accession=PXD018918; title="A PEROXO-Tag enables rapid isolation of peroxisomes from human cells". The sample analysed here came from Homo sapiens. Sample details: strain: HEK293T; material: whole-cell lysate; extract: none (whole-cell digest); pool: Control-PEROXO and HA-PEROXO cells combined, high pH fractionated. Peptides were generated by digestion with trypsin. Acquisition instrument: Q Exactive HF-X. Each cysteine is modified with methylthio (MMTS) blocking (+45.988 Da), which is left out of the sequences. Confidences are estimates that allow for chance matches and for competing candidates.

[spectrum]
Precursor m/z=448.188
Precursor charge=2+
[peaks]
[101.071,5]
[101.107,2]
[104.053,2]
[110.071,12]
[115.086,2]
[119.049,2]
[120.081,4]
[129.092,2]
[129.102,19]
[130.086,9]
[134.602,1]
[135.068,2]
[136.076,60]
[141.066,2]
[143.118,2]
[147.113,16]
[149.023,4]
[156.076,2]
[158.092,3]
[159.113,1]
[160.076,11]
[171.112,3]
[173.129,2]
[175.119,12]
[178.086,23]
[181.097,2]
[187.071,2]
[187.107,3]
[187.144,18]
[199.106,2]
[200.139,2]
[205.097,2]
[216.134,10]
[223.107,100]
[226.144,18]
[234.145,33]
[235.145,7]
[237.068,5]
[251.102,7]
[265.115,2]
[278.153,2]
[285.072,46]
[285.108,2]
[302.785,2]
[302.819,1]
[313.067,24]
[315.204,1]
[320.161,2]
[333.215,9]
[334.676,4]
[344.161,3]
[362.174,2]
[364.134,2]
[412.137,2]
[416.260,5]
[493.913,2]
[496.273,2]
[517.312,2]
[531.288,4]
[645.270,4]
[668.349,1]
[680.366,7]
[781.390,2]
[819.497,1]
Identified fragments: 101.107 imm K, 129.102 y1-H2O, 130.086 y1-NH3, 136.076 imm Y, 147.113 y1, 159.113 internal-VS-CO, 187.107 internal-VS, 216.134 y2-H2O, 223.107 a2, 234.145 y2, 251.102 b2, 285.072 internal-YC-CO, 313.067 internal-YC, 315.204 y3-H2O, 333.215 y3, 412.137 internal-CYV, 496.273 y4, 645.270 y5
Peptide: SYCYVSK
Assignment confidence: 99%
Mods: only the fixed ones
Elemental formula: C39H58N8O12S2
Monoisotopic mass: 894.3616 Da
Explained intensity: 64%
Bond coverage: 5 of 6
Organism: Homo sapiens
Order not shown by the fragments: S1-Y2